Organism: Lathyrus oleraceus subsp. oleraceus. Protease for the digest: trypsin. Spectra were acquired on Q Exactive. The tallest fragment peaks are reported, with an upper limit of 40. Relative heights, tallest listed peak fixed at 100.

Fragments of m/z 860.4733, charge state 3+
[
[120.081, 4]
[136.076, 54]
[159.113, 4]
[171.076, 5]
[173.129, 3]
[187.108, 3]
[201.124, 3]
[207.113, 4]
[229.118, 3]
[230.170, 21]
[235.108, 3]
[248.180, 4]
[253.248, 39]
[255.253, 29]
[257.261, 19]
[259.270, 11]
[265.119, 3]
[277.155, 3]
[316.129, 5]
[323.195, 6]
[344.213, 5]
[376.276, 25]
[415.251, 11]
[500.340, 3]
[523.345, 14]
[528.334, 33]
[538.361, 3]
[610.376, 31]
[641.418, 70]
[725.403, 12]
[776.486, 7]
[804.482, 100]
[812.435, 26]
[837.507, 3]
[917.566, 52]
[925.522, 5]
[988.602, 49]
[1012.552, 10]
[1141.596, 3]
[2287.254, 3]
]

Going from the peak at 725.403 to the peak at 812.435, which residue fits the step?
The gap amounts to 87.032; the matching residue is serine (S) at residue mass 87.032.

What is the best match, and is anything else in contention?
(tmt)-NALLYLAYTSVESLSDSFK(tmt)
ID confidence: confident

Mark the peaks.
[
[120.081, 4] imm(F)
[136.076, 54] imm(Y)
[159.113, 4] internal SV-CO
[171.076, 5] unassigned
[173.129, 3] internal SL-CO
[187.108, 3] internal SV
[201.124, 3] internal SL
[207.113, 4] internal AY-CO
[229.118, 3] internal VE
[230.170, 21] cleaved tag
[235.108, 3] internal AY
[248.180, 4] unassigned
[253.248, 39] unassigned
[255.253, 29] unassigned
[257.261, 19] unassigned
[259.270, 11] unassigned
[265.119, 3] internal YT
[277.155, 3] internal LY
[316.129, 5] unassigned
[323.195, 6] unassigned
[344.213, 5] b1
[376.276, 25] y1
[415.251, 11] b2
[500.340, 3] a3
[523.345, 14] y2
[528.334, 33] b3
[538.361, 3] unassigned
[610.376, 31] y3
[641.418, 70] b4
[725.403, 12] y4
[776.486, 7] a5
[804.482, 100] b5
[812.435, 26] y5
[837.507, 3] unassigned
[917.566, 52] b6
[925.522, 5] y6
[988.602, 49] b7
[1012.552, 10] y7
[1141.596, 3] y8
[2287.254, 3] unassigned
]

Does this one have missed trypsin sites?
Missed cleavages: none.